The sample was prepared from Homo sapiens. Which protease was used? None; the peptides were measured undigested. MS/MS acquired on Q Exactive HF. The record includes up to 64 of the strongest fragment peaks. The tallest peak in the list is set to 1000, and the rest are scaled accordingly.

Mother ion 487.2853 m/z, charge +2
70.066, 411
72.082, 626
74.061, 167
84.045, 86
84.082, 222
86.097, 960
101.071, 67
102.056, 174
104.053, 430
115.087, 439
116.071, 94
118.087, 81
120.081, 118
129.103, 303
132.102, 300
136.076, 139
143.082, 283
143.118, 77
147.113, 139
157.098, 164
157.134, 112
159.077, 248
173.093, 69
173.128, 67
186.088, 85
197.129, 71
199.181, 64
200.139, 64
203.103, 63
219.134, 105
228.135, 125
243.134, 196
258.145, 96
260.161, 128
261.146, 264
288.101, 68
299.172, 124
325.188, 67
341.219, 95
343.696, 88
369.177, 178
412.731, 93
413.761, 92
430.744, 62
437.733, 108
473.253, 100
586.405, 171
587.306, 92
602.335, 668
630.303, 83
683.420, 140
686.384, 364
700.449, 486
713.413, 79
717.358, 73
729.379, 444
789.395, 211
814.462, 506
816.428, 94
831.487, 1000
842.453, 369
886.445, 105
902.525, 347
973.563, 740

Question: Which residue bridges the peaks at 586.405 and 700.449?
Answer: They sit 114.044 apart, and that matches asparagine (N) (residue mass 114.043).

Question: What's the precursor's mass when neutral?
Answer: 972.556 Da [(m/z − 1.00728) × 2].

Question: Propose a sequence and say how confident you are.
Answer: AAMNGRKIL (99%)

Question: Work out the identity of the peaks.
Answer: 84.08 [imm(K-NH3)], 86.10 [imm(L/I)], 104.05 [imm(M)], 115.09 [a_2+], 132.10 [y_1+], 143.08 [b_2+], 412.73 [b_8-H2O++], 586.41 [y_5+], 683.42 [y_6-NH3+], 700.45 [y_6+], 729.38 [b_7+], 814.46 [y_7-NH3+], 831.49 [y_7+], 902.53 [y_8+], 973.56 [parent+]

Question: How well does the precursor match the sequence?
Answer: The theoretical m/z is 487.2842, which gives an error of +2.2 ppm.

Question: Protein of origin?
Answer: Nucleolysin TIAR (TIAL1, Q01085), residues 66 to 74.

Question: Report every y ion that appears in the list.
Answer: y1, y5, y6, y7 and y8.

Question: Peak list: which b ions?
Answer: b2 and b7.